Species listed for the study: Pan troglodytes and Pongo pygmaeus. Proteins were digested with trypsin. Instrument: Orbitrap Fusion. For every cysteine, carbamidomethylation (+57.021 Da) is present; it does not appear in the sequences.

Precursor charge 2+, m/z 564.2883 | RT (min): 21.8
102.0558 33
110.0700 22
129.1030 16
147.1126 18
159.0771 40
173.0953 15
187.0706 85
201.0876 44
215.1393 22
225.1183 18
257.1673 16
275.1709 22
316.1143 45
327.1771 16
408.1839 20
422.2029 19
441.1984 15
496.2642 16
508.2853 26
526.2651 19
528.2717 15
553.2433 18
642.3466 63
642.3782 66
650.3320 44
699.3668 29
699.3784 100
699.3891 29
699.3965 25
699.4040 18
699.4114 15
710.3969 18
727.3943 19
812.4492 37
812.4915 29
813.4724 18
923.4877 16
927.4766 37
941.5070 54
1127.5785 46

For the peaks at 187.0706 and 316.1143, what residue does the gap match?
The spacing comes out at 129.0437. That corresponds to glutamate (E), residue mass 129.0426.

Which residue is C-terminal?
K = lysine.

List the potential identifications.
GEELGPGNVQK
Confidence: firm

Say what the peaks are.
102.0558 Imm-E | 129.1030 y1-H2O | 147.1126 y1 | 159.0771 a2 | 187.0706 b2 | 275.1709 y2 | 316.1143 b3 | 528.2717 y5-NH3 | 642.3466 y6 | 699.3784 y7 | 812.4492 y8 | 923.4877 y9-H2O | 941.5070 y9